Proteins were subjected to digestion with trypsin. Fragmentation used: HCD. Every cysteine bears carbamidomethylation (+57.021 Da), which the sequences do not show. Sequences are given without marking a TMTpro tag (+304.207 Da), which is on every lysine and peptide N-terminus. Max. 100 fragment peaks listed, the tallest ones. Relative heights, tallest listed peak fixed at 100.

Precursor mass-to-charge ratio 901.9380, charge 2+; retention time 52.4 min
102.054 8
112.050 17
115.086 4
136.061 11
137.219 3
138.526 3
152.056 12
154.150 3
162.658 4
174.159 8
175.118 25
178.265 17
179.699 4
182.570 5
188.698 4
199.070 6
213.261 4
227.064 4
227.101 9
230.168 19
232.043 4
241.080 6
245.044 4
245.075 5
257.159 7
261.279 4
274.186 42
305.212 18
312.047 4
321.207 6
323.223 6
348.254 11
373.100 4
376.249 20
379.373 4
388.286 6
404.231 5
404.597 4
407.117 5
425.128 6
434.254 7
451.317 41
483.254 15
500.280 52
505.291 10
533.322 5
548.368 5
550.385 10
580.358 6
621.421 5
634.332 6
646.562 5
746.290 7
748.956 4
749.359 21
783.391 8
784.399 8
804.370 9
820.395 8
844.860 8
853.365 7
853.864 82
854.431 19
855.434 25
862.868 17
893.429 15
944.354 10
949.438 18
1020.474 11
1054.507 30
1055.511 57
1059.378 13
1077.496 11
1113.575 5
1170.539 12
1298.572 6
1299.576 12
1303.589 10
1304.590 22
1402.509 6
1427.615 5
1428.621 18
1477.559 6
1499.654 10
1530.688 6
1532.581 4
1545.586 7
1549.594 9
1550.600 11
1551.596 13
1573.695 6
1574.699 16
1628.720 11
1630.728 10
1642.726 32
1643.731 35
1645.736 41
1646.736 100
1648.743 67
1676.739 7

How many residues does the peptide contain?
Residue count: 14.

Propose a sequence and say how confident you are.
1. AEEDAEAGPEPEVR, almost certain

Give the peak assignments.
500.280 is y4, 274.186 is y2, 1054.507 is y10, 175.118 is y1, 749.359 is b4, 376.249 is b1, 854.431 is y8, 305.212 is whole tag, 949.438 is b6, 483.254 is y4-NH3, 893.429 is p-NH3 2+, 1077.496 is b8, 1020.474 is b7, 348.254 is a1, 1303.589 is b10, 505.291 is b2, 820.395 is b5, 783.391 is y7, 102.054 is E immonium, 257.159 is y2-NH3, 1298.572 is y12, 634.332 is b3, 1427.615 is y13

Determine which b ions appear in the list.
b1, b2, b3, b4, b5, b6, b7, b8 and b10.

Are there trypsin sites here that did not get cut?
None.

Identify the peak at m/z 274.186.
mz=274.186; ion=y2; description=the last 2 residues (VR), charge 1+

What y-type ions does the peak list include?
y1, y2, y4, y7, y8, y10, y12 and y13.